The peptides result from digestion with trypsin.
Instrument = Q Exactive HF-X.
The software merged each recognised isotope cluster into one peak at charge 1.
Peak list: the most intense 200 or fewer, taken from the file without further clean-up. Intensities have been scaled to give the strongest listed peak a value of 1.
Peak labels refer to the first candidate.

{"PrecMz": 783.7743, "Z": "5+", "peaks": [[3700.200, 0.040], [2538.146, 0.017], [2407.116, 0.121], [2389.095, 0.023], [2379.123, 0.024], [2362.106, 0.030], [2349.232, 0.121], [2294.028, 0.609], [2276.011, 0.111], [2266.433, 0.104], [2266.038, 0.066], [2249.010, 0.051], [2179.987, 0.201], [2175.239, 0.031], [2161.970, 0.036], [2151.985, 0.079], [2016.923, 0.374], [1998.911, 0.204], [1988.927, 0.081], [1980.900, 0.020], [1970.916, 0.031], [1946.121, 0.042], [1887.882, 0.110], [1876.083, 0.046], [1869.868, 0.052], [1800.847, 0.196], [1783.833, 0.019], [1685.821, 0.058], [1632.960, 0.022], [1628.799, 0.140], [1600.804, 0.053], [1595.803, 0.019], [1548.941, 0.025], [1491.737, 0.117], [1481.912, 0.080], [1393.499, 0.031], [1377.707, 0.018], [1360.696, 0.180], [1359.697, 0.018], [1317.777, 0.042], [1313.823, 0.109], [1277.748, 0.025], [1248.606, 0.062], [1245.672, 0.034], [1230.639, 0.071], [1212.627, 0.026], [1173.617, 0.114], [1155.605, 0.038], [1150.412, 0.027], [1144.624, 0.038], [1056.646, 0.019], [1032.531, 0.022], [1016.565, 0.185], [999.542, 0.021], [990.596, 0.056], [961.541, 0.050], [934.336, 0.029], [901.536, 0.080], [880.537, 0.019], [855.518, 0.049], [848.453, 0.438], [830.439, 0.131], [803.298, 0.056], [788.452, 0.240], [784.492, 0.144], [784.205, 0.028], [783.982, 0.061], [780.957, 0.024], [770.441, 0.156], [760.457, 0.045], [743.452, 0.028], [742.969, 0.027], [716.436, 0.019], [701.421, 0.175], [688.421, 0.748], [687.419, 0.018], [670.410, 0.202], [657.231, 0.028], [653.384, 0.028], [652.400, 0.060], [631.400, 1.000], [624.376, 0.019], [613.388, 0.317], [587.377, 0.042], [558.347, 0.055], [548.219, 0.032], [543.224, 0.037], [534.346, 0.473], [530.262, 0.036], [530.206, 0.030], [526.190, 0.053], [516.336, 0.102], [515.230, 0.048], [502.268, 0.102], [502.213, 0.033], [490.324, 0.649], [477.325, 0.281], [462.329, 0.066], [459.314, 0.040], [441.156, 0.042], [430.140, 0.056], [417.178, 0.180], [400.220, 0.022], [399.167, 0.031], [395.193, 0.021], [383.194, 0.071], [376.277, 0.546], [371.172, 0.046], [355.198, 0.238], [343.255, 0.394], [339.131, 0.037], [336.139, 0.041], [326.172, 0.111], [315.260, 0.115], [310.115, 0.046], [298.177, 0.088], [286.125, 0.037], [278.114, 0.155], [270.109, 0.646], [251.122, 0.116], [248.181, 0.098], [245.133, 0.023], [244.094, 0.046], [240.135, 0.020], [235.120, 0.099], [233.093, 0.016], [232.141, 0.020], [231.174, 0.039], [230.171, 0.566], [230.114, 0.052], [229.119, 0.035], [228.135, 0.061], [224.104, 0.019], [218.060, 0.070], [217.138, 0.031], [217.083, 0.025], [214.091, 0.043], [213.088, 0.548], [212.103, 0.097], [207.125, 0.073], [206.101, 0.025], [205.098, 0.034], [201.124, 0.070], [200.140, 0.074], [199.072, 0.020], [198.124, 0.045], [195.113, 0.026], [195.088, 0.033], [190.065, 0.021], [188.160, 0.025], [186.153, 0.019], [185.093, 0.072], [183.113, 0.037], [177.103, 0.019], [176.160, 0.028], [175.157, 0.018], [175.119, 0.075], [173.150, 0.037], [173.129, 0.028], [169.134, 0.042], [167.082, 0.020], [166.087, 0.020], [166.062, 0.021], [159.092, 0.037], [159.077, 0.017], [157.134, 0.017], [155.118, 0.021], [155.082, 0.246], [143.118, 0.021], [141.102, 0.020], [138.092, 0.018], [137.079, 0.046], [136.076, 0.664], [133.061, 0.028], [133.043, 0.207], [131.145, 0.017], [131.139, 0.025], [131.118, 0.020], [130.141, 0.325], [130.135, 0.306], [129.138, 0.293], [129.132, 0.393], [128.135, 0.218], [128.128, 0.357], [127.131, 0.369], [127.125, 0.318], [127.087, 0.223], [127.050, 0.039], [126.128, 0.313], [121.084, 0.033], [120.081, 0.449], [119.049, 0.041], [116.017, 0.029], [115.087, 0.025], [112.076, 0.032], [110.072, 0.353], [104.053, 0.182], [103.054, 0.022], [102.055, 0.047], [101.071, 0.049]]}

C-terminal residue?
Lysine, i.e. K.

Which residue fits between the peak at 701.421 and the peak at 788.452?
The interval measures 87.031 and matches serine (S), residue mass 87.032.

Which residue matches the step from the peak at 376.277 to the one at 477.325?
The residue mass of threonine (T) is 101.048, which matches the gap of 101.048.

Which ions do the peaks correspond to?
376.277 y1+ +K(+229.16), 477.325 y2+ +T, 534.346 y3+ +G, 631.400 y4+ +P, 688.421 y5+ +G, 848.453 y6+ +C(+57.02), 961.541 y7+ +I, 1173.617 y9+ +PD, 1230.639 y10+ +G, 1377.707 y11+ +F, 343.255 b1+ +(+229.16)-L, 490.324 b2+ +F, 587.377 b3+ +P, 701.421 b4+ +N, 788.452 b5+ +S, 901.536 b6+ +L, 1016.565 b7+ +D, 1144.624 b8+ +Q, 1245.672 b9+ +T, 1360.696 b10+ +D, 1491.737 b11+ +M, 1628.799 b12+ +H, 1685.821 b13+ +G, 1800.847 b14+ +D, 1887.882 b15+ +S, 2016.923 b16+ +E, 2179.987 b17+ +Y, 2294.028 b18+ +N, 2407.116 b19+ +I, 2538.146 b20+ +M, 459.314 y2-H2O+, 516.336 y3-H2O+, 613.388 y4-H2O+, 670.410 y5-H2O+, 830.439 y6-H2O+, 1155.605 y9-H2O+, 1212.627 y10-H2O+, 1359.697 y11-H2O+, 770.441 b5-H2O+, 999.542 b7-NH3+, 1783.833 b14-NH3+, 1869.868 b15-H2O+, 1998.911 b16-H2O+, 2161.970 b17-H2O+, 2276.011 b18-H2O+, 2389.095 b19-H2O+, 315.260 a1+, 462.329 a2+, 760.457 a5+, 1600.804 a12+, 1988.927 a16+, 2151.985 a17+, 2266.038 a18+, 2379.123 a19+, 127.087 int. GP-CO, 155.082 int. GP, 159.077 int. GT, 173.129 int. SL-CO, 177.103 int. FG-CO, 183.113 int. SL-H2O, 185.093 int. PD-CO, 190.065 int. C(+57.02)G-CO, 195.088 int. HG, 199.072 int. TD-H2O, 200.140 int. NI-CO, 201.124 int. SL, 205.098 int. FG, 212.103 int. PN, 213.088 int. PD, 217.083 int. TD, 217.138 int. IM-CO, 218.060 int. C(+57.02)G, 228.135 int. NI, 229.119 int. LD, 230.114 int. QT, 244.094 int. DQ, 245.133 int. IM, 270.109 int. GPD, 278.114 int. YN, 310.115 int. HGD, 326.172 int. PDI, 336.139 int. MFG, 383.194 int. GPDI, 417.178 int. FGPD, 441.156 int. DMHG, 543.224 int. PDIC(+57.02)G, 101.071 immonium Q, 102.055 immonium E, 104.053 immonium M, 110.072 immonium H, 120.081 immonium F, 133.043 immonium C(cam), 136.076 immonium Y, 230.171 tag ion, 126.128 reporter ion, 127.125 reporter ion, 127.131 reporter ion, 128.128 reporter ion, 128.135 reporter ion, 129.132 reporter ion, 129.138 reporter ion, 130.135 reporter ion, 130.141 reporter ion, 131.139 reporter ion, 131.145 reporter ion, 121.084 immonium F isotope, 137.079 immonium Y isotope, 214.091 int. PD isotope, 231.174 tag ion isotope

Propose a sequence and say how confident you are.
{"(+229.16)-LFPNSLDQTDMHGDSEYNIMFGPDIC(+57.02)GPGTK(+229.16)": "99%"}

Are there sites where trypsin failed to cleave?
There are none.